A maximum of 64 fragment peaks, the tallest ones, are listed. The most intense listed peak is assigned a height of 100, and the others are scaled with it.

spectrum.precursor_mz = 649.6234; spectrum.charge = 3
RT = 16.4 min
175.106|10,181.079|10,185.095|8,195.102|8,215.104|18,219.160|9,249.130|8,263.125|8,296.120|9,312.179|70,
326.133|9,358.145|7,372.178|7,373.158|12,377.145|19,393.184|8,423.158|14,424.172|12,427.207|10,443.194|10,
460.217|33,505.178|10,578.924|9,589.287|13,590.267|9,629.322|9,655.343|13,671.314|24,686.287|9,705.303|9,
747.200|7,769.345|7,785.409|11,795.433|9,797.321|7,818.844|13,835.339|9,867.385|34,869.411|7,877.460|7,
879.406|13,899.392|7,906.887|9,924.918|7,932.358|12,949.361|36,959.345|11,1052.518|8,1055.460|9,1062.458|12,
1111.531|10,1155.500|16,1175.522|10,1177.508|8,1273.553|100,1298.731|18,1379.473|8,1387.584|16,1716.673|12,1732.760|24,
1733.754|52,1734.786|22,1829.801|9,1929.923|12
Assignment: VDPTFNPNIDEDYDHR
Assignment confidence: high, 99%
Modifications: none
Monoisotopic mass: 1945.8442 Da
Mass error: +2.1 ppm
Share of listed intensity explained: 44%
Cleavages seen: 9 of 15
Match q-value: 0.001
Protein match: Pecanex-like protein 1 (PCNX1, Q96RV3)
Location: 1738-1753
Organism: Homo sapiens
Stretches of unproven order: V1-D2, P3-F5, P7-N8, D10-E11, H15-R16
Labelled peaks: 215.10 = b2; 312.18 = y2; 427.21 = y3; 460.22 = PTFN internal; 590.27 = y4; 671.31 = PTFNPN internal; 705.30 = y5; 867.39 = b8-H2O; 932.36 = y7-NH3; 949.36 = y7; 1062.46 = y8; 1273.55 = y10; 1387.58 = y11; 1732.76 = y14; 1829.80 = y15-H2O

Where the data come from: The sample analysed here came from Homo sapiens. Experimental condition: run type: fraction series; strain: IHW09023; material: HLA-homozygous B lymphoblastoid cells; medium: RPMI with 15% fetal bovine serum and sodium pyruvate; extract: HLA-DQ-bound peptides (SPVL3 antibody affinity eluate); fraction: RP-HPLC fraction 19. Enzyme field: none; sample not digested. Instrument for these spectra: TripleTOF 5600.